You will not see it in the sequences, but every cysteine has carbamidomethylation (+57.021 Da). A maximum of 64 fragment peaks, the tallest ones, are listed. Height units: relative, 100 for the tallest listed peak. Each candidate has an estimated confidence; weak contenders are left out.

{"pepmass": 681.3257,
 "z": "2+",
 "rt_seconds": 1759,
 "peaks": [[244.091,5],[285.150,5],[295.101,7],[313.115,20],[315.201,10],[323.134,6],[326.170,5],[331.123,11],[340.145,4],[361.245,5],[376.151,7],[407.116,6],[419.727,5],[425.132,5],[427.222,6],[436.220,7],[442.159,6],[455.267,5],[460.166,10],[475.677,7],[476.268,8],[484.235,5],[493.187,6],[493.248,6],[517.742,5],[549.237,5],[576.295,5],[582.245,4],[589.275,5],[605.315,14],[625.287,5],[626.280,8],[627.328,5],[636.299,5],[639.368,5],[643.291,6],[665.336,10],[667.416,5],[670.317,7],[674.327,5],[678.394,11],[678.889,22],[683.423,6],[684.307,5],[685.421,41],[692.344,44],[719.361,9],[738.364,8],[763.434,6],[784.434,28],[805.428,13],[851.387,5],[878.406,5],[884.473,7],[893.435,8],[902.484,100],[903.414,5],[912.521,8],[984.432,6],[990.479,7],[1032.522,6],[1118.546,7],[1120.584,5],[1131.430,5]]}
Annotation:
y3: 361.245
y4: 476.268
y5: 605.315
y6: 692.344
y7: 805.428
y8: 902.484
b3: 331.123
b4: 460.166
y6-H2O: 674.327
y8-H2O: 884.473
b3-H2O: 313.115
b4-H2O: 442.159
PISEDT internal: 643.291
Best match: ESNEPISEDTLK [0.99]
Modified residues: none | Formula: C56H92N14O25 | Calculated mass: 1360.6358 Da | Error: +0.8 ppm | Matched intensity: 39% | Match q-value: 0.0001 | Neutral mass: 1360.637 Da | Residues the ladder does not order: E1-N3, T10-K12

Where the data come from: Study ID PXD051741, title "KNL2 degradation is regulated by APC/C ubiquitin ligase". This one is from Arabidopsis thaliana. Experimental condition: extract: IgG bead affinity purification, in-gel tryptic digest. Proteins were subjected to digestion with trypsin. The instrument was maXis.